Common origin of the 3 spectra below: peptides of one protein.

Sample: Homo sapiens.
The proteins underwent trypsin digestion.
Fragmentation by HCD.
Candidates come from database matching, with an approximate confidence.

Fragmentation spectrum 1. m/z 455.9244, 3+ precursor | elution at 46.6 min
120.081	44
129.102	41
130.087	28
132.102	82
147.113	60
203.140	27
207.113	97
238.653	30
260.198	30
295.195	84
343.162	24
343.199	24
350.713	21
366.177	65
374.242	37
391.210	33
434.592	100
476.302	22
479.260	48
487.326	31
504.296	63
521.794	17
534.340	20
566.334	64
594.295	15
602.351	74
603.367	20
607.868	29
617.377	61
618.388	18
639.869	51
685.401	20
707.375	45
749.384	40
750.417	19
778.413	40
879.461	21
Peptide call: SFRLLM[Oxidation]DINLK 0.99
Ions assigned:
147.113: y1
260.198: y2
374.242: y3
487.326: y4
602.351: y5
749.384: y6
566.334: y9^2
639.869: y10^2
391.210: b3
504.296: b4
617.377: b5
129.102: y1-H2O
130.087: y1-NH3
607.868: y10-CH4SO^2
207.113: a2
476.302: a4
434.592: precursor-CH4SO^3
343.162: internal-DIN
120.081: immonium F

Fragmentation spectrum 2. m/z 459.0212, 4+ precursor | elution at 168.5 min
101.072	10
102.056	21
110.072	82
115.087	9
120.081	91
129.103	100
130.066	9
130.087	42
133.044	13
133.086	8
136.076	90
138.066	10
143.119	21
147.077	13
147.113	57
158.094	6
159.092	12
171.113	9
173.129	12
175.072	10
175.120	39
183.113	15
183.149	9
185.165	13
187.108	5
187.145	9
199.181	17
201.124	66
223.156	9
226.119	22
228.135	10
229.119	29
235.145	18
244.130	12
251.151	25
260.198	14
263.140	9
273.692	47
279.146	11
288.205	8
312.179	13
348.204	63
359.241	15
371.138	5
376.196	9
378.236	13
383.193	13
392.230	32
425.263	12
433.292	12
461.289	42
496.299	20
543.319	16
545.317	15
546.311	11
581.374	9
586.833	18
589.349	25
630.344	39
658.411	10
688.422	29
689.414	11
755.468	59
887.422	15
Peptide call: PLHLISSSDKPGLDLLK 0.99
Ions assigned:
147.113: y1
260.198: y2
187.145: y3^2
658.411: y6
755.468: y7
378.236: y7^2
543.319: y10^2
586.833: y11^2
630.344: y12^2
348.204: b3
461.289: b4
129.103: y1-H2O
130.087: y1-NH3
183.149: a2
433.292: a4
383.193: internal-PGLD
110.072: immonium H

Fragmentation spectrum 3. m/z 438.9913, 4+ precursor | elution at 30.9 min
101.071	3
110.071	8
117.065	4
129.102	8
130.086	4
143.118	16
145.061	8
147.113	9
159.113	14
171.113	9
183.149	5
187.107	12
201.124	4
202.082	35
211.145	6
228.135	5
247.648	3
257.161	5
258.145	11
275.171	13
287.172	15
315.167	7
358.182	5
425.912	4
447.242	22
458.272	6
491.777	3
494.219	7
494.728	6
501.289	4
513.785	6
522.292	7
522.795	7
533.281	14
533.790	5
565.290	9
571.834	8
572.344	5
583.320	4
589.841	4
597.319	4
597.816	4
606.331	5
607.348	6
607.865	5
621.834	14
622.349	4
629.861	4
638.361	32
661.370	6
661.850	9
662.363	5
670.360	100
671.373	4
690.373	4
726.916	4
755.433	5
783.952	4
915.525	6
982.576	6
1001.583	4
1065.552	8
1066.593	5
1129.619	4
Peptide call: VSGGLPLM[Oxidation]HVRISDQK 0.99
Ions assigned:
147.113: y1
275.171: y2
491.777: y8^2
565.290: y9^2
621.834: y10^2
670.360: y11^2
447.242: y11^3
187.107: b2
129.102: y1-H2O
130.086: y1-NH3
257.161: y2-H2O
258.145: y2-NH3
638.361: y11-CH4SO^2
661.850: y11-NH3^2
629.861: b12-H2O^2
159.113: a2
117.065: internal-SG-CO
143.118: internal-GL-CO
145.061: internal-SG
171.113: internal-GL
183.149: internal-LP-CO
201.124: internal-IS
202.082: internal-SGG
211.145: internal-LP
228.135: internal-GGL
315.167: internal-SGGL
358.182: internal-PLM[Oxidation]
101.071: immonium Q
110.071: immonium H

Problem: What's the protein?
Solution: Intermembrane lipid transfer protein VPS13C (VPS13C, Q709C8).